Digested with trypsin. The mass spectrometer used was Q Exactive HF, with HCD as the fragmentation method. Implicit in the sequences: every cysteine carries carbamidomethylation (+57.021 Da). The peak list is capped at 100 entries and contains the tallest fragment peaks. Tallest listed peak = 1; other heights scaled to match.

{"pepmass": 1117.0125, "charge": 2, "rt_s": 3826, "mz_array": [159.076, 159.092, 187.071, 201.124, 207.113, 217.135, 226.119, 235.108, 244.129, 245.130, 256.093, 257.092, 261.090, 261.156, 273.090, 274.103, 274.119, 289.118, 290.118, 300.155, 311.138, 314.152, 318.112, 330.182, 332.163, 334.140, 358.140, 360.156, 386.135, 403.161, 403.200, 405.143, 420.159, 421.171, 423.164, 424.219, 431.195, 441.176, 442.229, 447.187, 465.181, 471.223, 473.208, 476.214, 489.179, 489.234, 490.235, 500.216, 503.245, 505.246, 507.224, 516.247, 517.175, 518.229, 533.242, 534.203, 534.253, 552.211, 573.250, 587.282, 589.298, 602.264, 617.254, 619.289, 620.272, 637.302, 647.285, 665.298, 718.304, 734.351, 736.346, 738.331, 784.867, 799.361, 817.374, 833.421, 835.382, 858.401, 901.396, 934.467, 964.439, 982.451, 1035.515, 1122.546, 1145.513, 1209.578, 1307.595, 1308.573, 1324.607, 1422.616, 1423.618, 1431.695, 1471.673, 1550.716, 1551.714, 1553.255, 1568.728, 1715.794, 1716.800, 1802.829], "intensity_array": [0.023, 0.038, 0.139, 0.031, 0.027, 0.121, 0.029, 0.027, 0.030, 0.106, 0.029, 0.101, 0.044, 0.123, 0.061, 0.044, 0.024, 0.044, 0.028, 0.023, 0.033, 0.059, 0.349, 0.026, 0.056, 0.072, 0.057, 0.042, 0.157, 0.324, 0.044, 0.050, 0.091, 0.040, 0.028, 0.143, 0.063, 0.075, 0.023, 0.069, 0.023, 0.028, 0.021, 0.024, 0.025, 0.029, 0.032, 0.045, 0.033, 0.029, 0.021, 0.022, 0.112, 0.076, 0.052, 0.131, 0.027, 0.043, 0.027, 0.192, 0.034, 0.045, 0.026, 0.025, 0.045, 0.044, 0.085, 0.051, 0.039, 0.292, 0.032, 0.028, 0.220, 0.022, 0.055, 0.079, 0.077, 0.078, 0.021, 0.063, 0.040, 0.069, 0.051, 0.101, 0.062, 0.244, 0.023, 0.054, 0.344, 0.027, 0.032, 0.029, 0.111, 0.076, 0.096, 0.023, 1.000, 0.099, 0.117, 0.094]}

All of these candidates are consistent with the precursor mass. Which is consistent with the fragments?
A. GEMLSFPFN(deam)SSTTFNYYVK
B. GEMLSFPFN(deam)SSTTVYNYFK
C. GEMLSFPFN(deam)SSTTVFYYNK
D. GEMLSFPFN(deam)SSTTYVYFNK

Answer: C
b and y ions that find a matching peak: 18 for A, 19 for B, 22 for C and 19 for D.

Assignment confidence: secure, 99%
Assignments:
ion	m/z
a2	159.076
b2	187.071
internal LS	201.124
internal SF-CO	207.113
internal SF	235.108
y2-NH3	244.129
internal ML	245.130
internal EM	261.090
y2	261.156
a3	290.118
internal FY	311.138
internal MLS-H2O	314.152
b3	318.112
internal MLS	332.163
internal PFN(deam)	360.156
a4	403.200
y3	424.219
b4	431.195
internal YYN	441.176
internal PFN(deam)S	447.187
a5	490.235
b5-H2O	500.216
internal FPFN(deam)	507.224
b5	518.229
y4	587.282
a6	637.302
b6-H2O	647.285
b6	665.298
y5	734.351
y12++	736.346
y13++	784.867
y6	833.421
y14++	858.401
y7	934.467
y8	1035.515
y9	1122.546
y10	1209.578
y11	1324.607
y12	1471.673
y13-H2O	1550.716
y13-NH3	1551.714
y13	1568.728
y14	1715.794
y14 isotope	1716.800
y15	1802.829